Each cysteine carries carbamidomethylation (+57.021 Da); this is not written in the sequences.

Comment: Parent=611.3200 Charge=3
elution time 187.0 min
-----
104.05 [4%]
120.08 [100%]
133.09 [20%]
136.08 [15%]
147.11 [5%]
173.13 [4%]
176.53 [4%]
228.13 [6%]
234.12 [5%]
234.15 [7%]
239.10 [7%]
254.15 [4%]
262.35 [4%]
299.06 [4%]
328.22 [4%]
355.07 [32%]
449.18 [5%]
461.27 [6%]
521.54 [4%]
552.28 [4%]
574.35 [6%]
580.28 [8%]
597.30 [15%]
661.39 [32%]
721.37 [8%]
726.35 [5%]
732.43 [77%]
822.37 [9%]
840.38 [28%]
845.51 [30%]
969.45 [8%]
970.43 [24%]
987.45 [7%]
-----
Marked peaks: {"y1": 147.11, "y2": 234.15, "y4": 461.27, "y5": 574.35, "y6": 661.39, "y7": 732.43, "y8": 845.51, "b6": 597.30, "b7": 726.35, "b8": 840.38, "b9": 987.45, "b6-NH3": 580.28, "b8-H2O": 822.37, "b9-H2O": 969.45, "b9-NH3": 970.43, "LN internal": 228.13, "immonium F": 120.08}
Peptide: QPNSGIENFLASLNISK
Match confidence: high, 90%
Mods: none; Chemical formula: C80H130N22O27; Explained intensity: 74%; Bond coverage: 10 of 16; Source protein: 5'-3' exoribonuclease 1 (XRN1, Q8IZH2); Location: 1313-1329; Taxon: Homo sapiens; Measured neutral mass: 1830.938 Da; Residues the ladder does not order: Q1-I6, N14-I15

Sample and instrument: Species of origin: Homo sapiens. Sample conditions: material: cell line. Proteins were cut into peptides with trypsin. Fragmentation = HCD.